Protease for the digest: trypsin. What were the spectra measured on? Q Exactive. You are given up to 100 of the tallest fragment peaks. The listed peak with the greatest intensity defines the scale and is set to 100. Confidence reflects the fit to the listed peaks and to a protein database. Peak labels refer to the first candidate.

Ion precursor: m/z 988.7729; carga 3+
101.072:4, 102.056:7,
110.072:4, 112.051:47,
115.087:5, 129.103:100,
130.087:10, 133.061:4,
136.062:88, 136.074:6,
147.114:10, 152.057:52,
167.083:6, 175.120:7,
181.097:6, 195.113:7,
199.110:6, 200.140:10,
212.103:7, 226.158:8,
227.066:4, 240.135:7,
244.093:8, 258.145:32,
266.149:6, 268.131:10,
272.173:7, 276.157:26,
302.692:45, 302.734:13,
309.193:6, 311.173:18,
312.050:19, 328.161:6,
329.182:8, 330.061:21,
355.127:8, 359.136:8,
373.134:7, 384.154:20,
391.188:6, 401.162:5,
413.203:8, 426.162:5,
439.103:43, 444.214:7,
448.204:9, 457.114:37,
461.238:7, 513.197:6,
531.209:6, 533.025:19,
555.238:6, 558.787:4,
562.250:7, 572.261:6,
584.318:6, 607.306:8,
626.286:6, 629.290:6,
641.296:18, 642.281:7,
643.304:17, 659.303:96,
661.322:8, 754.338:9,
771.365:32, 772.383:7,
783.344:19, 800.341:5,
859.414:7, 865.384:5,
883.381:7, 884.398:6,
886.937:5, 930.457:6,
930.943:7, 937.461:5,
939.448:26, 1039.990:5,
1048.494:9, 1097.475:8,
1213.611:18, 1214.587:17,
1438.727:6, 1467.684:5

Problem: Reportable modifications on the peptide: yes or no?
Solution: Yep: phosphorylation on T16.

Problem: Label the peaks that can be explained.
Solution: y1 147.114, y2 276.157, y3 391.188, y4 448.204, y5 562.250, y6 659.303, y7 772.383, y8 859.414, y10^2+ 558.787, y11 1213.611, y11^2+ 607.306, y14^2+ 783.344, y20^2+ 1097.475, b2 200.140, b3 329.182, b4 444.214, b5 572.261, b6 643.304, b7 771.365, y1-H2O 129.103, y1-NH3 130.087, y2-H2O 258.145, y6-H2O 641.296, y6-NH3 642.281, y14-H3PO4 1467.684, y20-H3PO4^2+ 1048.494, b3-H2O 311.173, b5-NH3 555.238, b6-NH3 626.286, b7-NH3 754.338, internal QAQ 328.161, internal EDQ-H2O 355.127, internal EDQ 373.134, internal PNGD 384.154, internal PSVE 413.203, internal PNGDE 513.197, immonium Q 101.072, immonium E 102.056

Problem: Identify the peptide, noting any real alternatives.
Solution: AKEDQAQPSVETDGNT[Phospho]PKESIPNGDEK - good, 95%

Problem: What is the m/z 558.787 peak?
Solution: That peak, m/z 558.787, is y10^2+: the last 10 residues (KESIPNGDEK), charge 2+.

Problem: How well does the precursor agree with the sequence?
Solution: Since the calculated m/z is 988.7751, the error works out to -2.2 ppm.

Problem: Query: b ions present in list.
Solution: b2, b3, b4, b5, b6 and b7.